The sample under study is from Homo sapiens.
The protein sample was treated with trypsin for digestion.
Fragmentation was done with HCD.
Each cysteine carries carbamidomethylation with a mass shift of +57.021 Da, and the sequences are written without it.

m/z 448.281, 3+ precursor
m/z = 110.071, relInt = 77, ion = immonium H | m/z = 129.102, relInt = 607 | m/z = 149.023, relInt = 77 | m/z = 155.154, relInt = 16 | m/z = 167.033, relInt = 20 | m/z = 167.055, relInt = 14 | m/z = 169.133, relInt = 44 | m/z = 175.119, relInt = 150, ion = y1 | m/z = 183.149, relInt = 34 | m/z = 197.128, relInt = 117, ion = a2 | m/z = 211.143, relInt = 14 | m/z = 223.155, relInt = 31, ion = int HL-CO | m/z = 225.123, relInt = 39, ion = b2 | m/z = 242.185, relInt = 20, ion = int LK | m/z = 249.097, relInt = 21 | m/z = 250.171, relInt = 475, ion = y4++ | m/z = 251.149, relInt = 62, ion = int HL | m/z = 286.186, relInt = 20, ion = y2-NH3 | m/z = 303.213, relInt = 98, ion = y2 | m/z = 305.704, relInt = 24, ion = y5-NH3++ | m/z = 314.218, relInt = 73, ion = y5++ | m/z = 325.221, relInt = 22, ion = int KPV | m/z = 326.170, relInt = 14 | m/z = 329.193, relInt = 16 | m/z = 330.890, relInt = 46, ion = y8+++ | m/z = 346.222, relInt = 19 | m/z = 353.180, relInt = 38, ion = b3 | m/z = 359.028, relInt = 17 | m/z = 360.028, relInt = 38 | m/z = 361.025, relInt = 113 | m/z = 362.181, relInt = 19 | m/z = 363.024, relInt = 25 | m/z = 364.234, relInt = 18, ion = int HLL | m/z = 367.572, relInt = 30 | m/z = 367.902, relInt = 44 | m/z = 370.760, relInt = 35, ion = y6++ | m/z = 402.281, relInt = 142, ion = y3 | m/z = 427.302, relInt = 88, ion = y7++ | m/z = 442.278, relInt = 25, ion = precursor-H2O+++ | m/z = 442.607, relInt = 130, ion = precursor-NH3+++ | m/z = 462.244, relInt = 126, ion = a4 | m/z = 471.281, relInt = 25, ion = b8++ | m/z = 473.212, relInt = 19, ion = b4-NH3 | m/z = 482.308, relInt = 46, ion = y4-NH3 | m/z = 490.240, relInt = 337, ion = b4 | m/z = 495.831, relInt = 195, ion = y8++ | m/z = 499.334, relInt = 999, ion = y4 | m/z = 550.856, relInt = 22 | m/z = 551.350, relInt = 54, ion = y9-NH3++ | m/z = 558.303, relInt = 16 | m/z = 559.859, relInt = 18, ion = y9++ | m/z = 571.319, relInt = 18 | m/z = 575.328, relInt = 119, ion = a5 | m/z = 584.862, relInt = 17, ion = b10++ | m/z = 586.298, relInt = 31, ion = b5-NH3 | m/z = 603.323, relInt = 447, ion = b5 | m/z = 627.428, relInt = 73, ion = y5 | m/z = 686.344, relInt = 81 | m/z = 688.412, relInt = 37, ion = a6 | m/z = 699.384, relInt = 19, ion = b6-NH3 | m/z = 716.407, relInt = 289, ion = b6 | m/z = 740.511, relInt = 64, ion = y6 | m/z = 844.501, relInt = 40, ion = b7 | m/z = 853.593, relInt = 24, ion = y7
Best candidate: [Gln->pyro-Glu]-QLQHLLKPVKR
How sure: 99%
Chemical formula: C62H107N19O14
Monoisotopic mass: 1341.8245 Da
Intensity explained: 78%
From protein: Inositol 1,4,5-trisphosphate-gated calcium channel ITPR3 (ITPR3, Q14573)
Position in protein: 2066-2076
Taxon: Homo sapiens
Stretches of unproven order: Q1-L2